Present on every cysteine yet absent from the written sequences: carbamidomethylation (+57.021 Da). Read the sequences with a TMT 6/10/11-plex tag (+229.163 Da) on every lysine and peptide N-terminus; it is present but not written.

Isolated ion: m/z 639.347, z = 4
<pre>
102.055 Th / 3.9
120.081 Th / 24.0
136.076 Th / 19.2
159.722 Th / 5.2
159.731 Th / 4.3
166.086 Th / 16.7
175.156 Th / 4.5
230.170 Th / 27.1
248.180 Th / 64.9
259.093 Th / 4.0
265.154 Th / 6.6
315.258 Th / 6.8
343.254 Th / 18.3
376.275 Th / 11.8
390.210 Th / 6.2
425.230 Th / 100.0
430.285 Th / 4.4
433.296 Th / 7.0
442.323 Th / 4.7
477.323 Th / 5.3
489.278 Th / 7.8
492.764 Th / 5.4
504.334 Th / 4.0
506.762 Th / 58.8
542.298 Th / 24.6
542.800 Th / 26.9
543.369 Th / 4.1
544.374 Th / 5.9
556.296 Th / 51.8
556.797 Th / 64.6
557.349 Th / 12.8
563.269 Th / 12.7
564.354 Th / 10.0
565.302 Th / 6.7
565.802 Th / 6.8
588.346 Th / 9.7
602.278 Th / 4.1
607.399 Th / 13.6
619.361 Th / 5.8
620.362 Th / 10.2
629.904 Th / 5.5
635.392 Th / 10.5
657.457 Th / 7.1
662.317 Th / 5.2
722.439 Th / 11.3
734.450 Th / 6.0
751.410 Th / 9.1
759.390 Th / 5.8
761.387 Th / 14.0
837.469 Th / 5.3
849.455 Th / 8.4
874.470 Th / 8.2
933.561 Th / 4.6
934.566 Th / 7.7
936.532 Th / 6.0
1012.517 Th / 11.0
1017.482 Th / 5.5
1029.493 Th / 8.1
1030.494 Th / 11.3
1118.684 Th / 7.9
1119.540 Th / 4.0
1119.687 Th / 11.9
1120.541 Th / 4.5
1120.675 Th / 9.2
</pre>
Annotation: 230.170 [tag ion] | 136.076 [Y immonium] | 761.387 [b_5] | 376.275 [y_1] | 635.392 [y_4] | 564.354 [y_3] | 874.470 [b_6] | 934.566 [y_7] | 477.323 [y_2] | 662.317 [b_4] | 102.055 [E immonium]
First choice: ESDTVIYTQAGPEISVASTK
Confidence: probable, 90%
Also possible: n/a
Calculated mass: 2553.3580 Da; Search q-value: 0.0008; Source protein: Glutamine--fructose-6-phosphate aminotransferase [isomerizing] (glmS, A0ABX6NHY8); Observed mass: 2553.359 Da; Residues the ladder does not order: E1-T4, Y7-E13, I14-V16

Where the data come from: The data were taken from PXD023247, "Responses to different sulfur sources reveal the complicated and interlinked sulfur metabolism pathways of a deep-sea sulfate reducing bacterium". Sample organism: Oceanidesulfovibrio marinus. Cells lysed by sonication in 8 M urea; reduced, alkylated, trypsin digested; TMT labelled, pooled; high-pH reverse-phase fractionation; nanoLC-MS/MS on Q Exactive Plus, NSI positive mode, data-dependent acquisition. Sample conditions: run type: fraction series; strain: CS1; material: cells. The proteins had been digested by trypsin. Instrument: Q Exactive Plus (fragmentation by HCD).